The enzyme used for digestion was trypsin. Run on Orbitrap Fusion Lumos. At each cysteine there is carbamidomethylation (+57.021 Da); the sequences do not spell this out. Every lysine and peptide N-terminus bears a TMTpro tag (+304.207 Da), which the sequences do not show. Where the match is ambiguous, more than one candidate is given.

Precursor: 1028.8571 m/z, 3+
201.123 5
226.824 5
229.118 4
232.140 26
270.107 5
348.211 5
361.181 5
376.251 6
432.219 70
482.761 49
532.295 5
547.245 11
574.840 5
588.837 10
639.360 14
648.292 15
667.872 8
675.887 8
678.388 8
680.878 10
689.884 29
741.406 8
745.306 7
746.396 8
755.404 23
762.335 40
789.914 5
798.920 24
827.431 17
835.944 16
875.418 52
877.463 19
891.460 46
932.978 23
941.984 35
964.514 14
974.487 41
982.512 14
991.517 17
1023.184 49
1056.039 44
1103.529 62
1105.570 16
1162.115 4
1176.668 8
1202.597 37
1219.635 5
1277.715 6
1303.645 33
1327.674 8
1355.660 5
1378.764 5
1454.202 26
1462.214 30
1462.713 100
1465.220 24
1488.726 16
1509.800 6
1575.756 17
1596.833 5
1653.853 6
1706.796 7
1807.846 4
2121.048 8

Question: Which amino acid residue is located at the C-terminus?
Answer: The residue is arginine (R).

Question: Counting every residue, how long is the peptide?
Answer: Number of residues: 26.

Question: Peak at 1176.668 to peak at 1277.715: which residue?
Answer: The step is 101.047; threonine (T) has residue mass 101.048 and matches it.

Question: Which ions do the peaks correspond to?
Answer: 232.140 = y2 +GR | 361.181 = y3 +E | 432.219 = y4 +A | 547.245 = y5 +D | 648.292 = y6 +T | 762.335 = y7 +N | 875.418 = y8 +L | 974.487 = y9 +V | 1103.529 = y10 +E | 1202.597 = y11 +V | 1303.645 = y12 +T | 1488.726 = y14 +GQ | 1575.756 = y15 +S | 1706.796 = y16 +M | 1807.846 = y17 +T | 2121.048 = y20 +VLT | 376.251 = b1 +A | 348.211 = b3²⁺ +YR | 964.514 = b6 +PGD | 482.761 = b6²⁺ | 532.295 = b7²⁺ +V | 1176.668 = b8 +L | 588.837 = b8²⁺ | 1277.715 = b9 +T | 639.360 = b9²⁺ | 1378.764 = b10 +T | 689.884 = b10²⁺ | 1509.800 = b11 +M | 755.404 = b11²⁺ | 1596.833 = b12 +S | 798.920 = b12²⁺ | 1653.853 = b13 +G | 827.431 = b13²⁺ | 891.460 = b14²⁺ +Q | 941.984 = b15²⁺ +T | 991.517 = b16²⁺ +V | 1056.039 = b17²⁺ +E | 1105.570 = b18²⁺ +V | 1162.115 = b19²⁺ +L | 745.306 = y7-NH3 | 678.388 = b3-NH3 | 680.878 = b10-H2O²⁺ | 746.396 = b11-H2O²⁺ | 789.914 = b12-H2O²⁺ | 932.978 = b15-H2O²⁺ | 982.512 = b16-H2O²⁺ | 1023.184 = prec-NH3³⁺ | 201.123 = internal TV | 229.118 = internal VE | 270.107 = internal PGD

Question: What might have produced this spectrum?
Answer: AYRPGDVLTTMSGQTVEVLNTDAEGR
Confidence in the match: confident, 99%

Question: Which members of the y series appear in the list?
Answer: y2, y3, y4, y5, y6, y7, y8, y9, y10, y11, y12, y14, y15, y16, y17 and y20.

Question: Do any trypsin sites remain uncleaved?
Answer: No site was missed.